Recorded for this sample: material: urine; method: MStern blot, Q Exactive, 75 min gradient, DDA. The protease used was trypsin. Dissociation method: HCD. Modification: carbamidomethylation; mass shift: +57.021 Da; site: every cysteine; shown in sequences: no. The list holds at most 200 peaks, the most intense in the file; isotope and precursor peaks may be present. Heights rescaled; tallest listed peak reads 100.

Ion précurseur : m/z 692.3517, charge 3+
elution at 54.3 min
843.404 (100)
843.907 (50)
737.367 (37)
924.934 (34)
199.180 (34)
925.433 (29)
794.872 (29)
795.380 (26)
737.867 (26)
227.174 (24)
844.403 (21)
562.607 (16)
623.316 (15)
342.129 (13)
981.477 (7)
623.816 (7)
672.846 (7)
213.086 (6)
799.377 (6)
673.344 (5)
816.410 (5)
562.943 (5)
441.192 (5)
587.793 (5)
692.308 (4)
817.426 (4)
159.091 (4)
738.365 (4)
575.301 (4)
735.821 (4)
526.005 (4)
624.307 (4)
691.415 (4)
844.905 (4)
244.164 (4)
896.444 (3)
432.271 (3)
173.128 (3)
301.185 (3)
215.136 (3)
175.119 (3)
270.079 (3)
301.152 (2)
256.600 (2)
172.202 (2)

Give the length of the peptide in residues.
17 residues in total.

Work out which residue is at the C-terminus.
Arginine [R].

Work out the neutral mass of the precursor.
2074.033 Da, from (m/z − 1.00728) × 3.

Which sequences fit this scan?
ILYPDEVACVVPEVCRR (99%)

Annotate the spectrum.
175.119 y1
816.410 y6
587.793 y9++
623.316 y10++
672.846 y11++
737.367 y12++
794.872 y13++
843.404 y14++
562.607 y14+++
924.934 y15++
981.477 y16++
227.174 b2
799.377 y6-NH3
199.180 a2
213.086 int. PD
342.129 int. PDE
562.943 y14+++ 13C
623.816 y10++ 13C
673.344 y11++ 13C
737.867 y12++ 13C
738.365 y12++ 13C2
795.380 y13++ 13C
843.907 y14++ 13C
844.403 y14++ 13C2
844.905 y14++ 13C3
925.433 y15++ 13C